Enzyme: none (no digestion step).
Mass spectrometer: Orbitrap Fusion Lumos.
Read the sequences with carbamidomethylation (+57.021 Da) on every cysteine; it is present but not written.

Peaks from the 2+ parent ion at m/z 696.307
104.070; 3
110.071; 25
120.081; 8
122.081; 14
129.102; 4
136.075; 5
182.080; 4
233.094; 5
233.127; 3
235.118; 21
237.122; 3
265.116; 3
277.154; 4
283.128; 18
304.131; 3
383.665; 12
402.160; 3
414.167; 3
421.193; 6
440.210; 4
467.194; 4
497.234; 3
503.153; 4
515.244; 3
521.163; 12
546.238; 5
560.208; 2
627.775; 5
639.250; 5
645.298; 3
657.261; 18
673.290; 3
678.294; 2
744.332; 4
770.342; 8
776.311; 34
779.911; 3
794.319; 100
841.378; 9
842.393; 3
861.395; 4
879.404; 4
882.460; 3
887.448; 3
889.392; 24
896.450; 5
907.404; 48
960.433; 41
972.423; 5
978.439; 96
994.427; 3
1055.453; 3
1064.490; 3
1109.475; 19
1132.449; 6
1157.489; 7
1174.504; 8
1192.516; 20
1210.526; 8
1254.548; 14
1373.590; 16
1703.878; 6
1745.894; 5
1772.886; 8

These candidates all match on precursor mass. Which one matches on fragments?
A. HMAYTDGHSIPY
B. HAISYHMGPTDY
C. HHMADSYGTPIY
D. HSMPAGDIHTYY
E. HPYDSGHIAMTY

Select E (HPYDSGHIAMTY). A count of matched b and y ions gives 6 for A, 4 for B, 4 for C, 4 for D and 15 for E.

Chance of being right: 0.99
Fragment ions:
ion	m/z
b7	794.32
b9	978.44
b8	907.40
b9-H2O	960.43
b7-H2O	776.31
immonium H	110.07
b8-H2O	889.39
b2	235.12
b11-H2O	1192.52
b10	1109.48
b6	657.26
y2	283.13
y11	1254.55
b11	1210.53
y10	1157.49
immonium Y	136.08
internal-MT	233.09
b6-H2O	639.25
b10-H2O^2	546.24
y11^2	627.78
y1	182.08
y4-H2O	467.19
y8	879.40
y8-H2O	861.40
internal-AMT	304.13
y9	994.43
y3	414.17
y2-H2O	265.12